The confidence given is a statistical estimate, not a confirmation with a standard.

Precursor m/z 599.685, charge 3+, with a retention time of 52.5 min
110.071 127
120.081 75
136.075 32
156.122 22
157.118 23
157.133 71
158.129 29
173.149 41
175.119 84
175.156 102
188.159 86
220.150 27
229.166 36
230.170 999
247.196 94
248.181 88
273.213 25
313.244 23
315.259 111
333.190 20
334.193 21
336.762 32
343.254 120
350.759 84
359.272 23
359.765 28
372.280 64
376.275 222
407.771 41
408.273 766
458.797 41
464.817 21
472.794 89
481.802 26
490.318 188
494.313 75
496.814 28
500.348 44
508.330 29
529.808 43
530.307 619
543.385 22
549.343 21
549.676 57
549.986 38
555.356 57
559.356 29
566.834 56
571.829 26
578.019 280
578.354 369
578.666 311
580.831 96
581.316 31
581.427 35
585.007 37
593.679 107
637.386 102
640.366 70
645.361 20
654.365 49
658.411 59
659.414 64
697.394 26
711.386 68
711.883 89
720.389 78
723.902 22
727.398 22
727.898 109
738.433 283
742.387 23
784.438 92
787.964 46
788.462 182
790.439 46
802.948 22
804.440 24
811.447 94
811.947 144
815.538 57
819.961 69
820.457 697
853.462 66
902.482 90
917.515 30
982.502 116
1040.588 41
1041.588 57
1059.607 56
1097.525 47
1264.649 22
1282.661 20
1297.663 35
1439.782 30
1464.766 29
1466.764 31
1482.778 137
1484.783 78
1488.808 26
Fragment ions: 120.081: immonium F; 230.170: cleaved tag; 315.259: a1; 343.254: b1; 350.759: b2^2; 376.275: y1; 408.273: b3^2; 472.794: b4^2; 490.318: y2; 530.307: b5^2; 571.829: b6-H2O^2; 580.831: b6^2; 593.679: p-H2O^3; 637.386: y3; 645.361: b7-H2O^2; 654.365: b7^2; 711.386: b8^2; 711.883: b8^2+i; 727.898: y8^2; 738.433: y4; 815.538: b3; 853.462: y5; 982.502: y6; 1041.588: b5-H2O; 1059.607: b5; 1097.525: y7
Putative peptide: [TMT6plex]-IK[TMT6plex]DEDTFNK[TMT6plex] (near certain, 99%)
PTMs: a TMT 6/10/11-plex tag on the N-terminus, a TMT 6/10/11-plex tag on K2 and a TMT 6/10/11-plex tag on K9 | Formula: C72[13C]12H136N15[15N]3O24 | Share of listed intensity explained: 47% | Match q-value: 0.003 | Measured neutral mass: 1796.033 Da | Specificity: one end was not made by the enzyme | Order taken from the database: none

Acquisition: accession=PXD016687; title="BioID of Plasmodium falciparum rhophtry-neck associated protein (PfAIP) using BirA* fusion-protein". Organism of origin: Plasmodium falciparum. Schizont-stage infected erythrocytes purified, lysed; streptavidin pull-down of biotinylated proteins, on-bead trypsin digestion, TMT6plex labelling and pooling; nanoLC C18 (HSS T3), Q Exactive Plus, positive DDA. Sample conditions: material: schizont-infected erythrocytes; genotype: PfAIP-2xFKBP-GFP with mCherry-FRB-BirA* ligase; extract: streptavidin enrichment of biotinylated proteins; method: TMT labelling, nanoLC-MS/MS Q Exactive Plus, positive DDA; mixed samples: rapalog-treated and untreated. Cleavage enzyme: trypsin.